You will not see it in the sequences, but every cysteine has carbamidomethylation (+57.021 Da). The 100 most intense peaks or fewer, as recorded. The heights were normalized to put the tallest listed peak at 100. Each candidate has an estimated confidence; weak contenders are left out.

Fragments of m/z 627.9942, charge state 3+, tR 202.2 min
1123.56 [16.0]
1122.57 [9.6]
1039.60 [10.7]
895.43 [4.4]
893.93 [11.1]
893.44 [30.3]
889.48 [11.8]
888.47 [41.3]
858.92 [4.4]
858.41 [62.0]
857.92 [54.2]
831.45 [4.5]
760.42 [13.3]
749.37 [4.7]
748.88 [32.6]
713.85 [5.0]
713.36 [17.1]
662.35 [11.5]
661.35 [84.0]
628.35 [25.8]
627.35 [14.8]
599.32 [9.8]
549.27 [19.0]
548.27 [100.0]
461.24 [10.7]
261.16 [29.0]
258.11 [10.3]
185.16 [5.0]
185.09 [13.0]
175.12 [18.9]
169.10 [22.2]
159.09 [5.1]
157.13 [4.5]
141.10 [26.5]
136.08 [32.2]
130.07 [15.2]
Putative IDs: {"SSTTFGKWVGAVLSAENK": 0.90}
Calculated mass: 1880.9632 Da
Intensity explained: 45%
Cleavages seen: 8 of 17
Protein match: dTDP-4-dehydrorhamnose 3,5-epimerase (rfbC, Q88LZ4)
Protein's organism: Pseudomonas putida
Assignments: W immonium (159.09), b3-18 (258.11), y2 (261.16), y4 (461.24), y5 (548.27), y5 iso1 (549.27), y6 (661.35), y6 iso1 (662.35), y7 (760.42), y8 (831.45), y9 (888.47), y9 iso1 (889.48), b8 (895.43), b11 (1122.57)

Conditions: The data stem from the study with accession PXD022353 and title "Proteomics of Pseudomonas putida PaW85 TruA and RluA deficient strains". Sample source (organism): Pseudomonas putida KT2440. Sample conditions: strain: PaW85 (KT2440 isogenic); material: whole cells; genotype: rluA deletion; medium: M9 glucose + casamino acids; time: mid-log phase. Digestion of the proteins employed trypsin. MS instrument: LTQ Orbitrap XL.